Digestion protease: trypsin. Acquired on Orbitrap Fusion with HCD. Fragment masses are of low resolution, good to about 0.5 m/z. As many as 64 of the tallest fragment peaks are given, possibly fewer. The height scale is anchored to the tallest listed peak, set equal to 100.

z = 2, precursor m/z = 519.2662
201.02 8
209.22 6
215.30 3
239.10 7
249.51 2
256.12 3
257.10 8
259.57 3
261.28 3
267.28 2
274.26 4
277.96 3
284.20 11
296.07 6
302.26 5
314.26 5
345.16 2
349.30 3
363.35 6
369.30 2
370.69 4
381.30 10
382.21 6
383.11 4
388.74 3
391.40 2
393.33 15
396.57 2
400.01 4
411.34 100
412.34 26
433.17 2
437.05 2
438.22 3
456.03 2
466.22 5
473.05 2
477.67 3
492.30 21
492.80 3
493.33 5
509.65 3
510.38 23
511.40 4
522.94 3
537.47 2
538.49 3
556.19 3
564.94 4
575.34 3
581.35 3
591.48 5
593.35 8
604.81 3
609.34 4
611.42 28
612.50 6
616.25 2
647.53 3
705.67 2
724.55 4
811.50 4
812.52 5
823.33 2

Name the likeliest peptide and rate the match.
EPSITVPGTH
Confidence: almost certain, 99%

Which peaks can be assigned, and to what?
y4: 411.34
y6: 611.42
y4 M+1: 412.34
y5-H2O: 492.30
y4-H2O: 393.33
y6-H2O: 593.35
y2: 257.10
y6 M+1: 612.50
b2-H2O: 209.22
y8: 811.50

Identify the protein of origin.
(thale cress) hypothetical protein (AXX17_At3g04570, A0A384LLQ1), residues 405 to 414; it is shared, with other genes numbering 2.

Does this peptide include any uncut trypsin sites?
Count: 0.